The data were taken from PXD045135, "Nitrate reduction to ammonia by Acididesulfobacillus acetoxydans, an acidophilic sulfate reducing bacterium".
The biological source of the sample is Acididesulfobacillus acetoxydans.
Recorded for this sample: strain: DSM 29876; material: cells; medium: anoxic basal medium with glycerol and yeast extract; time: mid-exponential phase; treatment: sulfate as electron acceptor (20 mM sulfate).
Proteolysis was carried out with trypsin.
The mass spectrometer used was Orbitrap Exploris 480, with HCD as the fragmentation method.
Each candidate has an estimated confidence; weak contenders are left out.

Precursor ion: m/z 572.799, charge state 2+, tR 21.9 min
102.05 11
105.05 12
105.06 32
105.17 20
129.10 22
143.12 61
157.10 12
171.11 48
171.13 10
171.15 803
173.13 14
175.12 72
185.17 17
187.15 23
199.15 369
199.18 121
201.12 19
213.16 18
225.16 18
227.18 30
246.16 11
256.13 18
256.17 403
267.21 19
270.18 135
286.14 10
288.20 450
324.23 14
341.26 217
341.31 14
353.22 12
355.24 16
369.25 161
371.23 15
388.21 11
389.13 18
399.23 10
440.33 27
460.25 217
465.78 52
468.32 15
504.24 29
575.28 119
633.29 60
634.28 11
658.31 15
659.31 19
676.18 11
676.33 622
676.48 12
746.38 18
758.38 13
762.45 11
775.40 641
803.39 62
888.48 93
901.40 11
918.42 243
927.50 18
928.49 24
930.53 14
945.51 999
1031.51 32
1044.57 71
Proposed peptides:
* LLDGLEEEAR (90%)
Formula: C48H81N13O19
Explained intensity: 10%
Backbone bonds with an ion: 8 of 9
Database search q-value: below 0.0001
Neutral mass: 1143.583 Da
Order not shown by the fragments: none
Assignments: 175.12 -> y1, 199.18 -> a2, 227.18 -> b2, 246.16 -> y2, 399.23 -> b4, 504.24 -> y4, 633.29 -> y5, 746.38 -> y6, 803.39 -> y7, 901.40 -> y8-NH3, 918.42 -> y8, 1031.51 -> y9
Looks chimeric with: VVGLVTDGDLR/2 at m/z 572.32, with 199.15 -> b2, 256.17 -> b3, 288.20 -> y2, 369.25 -> b4, 460.25 -> y4, 468.32 -> b5, 575.28 -> y5, 676.33 -> y6, 775.40 -> y7, 888.48 -> y8, 945.51 -> y9, 1044.57 -> y10